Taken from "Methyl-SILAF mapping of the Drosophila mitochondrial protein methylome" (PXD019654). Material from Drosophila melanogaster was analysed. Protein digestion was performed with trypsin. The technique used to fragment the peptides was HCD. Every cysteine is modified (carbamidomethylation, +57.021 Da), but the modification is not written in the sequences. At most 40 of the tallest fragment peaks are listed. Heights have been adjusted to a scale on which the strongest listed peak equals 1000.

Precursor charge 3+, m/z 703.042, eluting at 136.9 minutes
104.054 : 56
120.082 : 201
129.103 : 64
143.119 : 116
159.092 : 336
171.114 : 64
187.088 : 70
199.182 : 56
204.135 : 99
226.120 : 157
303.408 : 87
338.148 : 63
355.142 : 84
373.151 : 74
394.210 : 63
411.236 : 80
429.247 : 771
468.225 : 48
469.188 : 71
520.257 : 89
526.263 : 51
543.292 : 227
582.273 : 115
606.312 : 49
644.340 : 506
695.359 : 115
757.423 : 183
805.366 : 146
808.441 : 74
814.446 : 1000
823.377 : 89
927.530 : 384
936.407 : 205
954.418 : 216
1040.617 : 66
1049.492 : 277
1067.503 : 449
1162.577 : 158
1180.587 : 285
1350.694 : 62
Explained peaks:
m/z 204.14: y2 +GK
m/z 429.25: y4 +PQ
m/z 543.29: y5 +N
m/z 644.34: y6 +T
m/z 757.42: y7 +I
m/z 814.45: y8 +G
m/z 927.53: y9 +L
m/z 1040.62: y10 +I
m/z 373.15: b3 +EGW
m/z 823.38: b7
m/z 954.42: b8 +M
m/z 1067.50: b9 +L
m/z 1180.59: b10 +I
m/z 1350.69: b12 +LG
m/z 129.10: y1-H2O
m/z 411.24: y4-H2O
m/z 526.26: y5-NH3
m/z 355.14: b3-H2O
m/z 468.23: b4-H2O
m/z 805.37: b7-H2O
m/z 936.41: b8-H2O
m/z 1049.49: b9-H2O
m/z 1162.58: b10-H2O
m/z 143.12: internal LG-CO
m/z 171.11: internal LG
m/z 226.12: internal PQ
m/z 338.15: internal AEH
m/z 469.19: internal AEHM
m/z 104.05: imm. M
m/z 159.09: imm. W
Interpretation: EGWLAEHMLILGITNPQGK - confident
Modified residues: none; Chemical formula: C95H151N25O27S; Share of listed intensity explained: 87%; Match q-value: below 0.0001; From protein: Phosphoenolpyruvate carboxykinase [GTP] (Pepck2, Q7JXB5); Protein positions: 276-294; Species: Drosophila melanogaster